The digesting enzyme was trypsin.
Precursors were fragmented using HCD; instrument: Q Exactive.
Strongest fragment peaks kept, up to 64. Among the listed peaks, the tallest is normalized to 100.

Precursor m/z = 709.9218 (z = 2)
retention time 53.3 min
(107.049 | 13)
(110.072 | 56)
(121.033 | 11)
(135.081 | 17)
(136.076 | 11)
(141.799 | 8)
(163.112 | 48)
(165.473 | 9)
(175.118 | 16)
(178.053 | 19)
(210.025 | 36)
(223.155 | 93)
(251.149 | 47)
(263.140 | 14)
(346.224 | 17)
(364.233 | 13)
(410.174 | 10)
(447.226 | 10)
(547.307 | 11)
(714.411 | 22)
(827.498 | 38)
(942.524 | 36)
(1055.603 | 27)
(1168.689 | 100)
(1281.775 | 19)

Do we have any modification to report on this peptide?
The answer is no.

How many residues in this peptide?
Residues: 12.

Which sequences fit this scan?
HILIDLPTLVER [99%]

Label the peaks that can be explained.
immonium H 110.072, y(1) 175.118, a(2) 223.155, b(2) 251.149, b(3)-H2O 346.224, b(3) 364.233, y(6) 714.411, y(7) 827.498, y(8) 942.524, y(9) 1055.603, y(10) 1168.689, y(11) 1281.775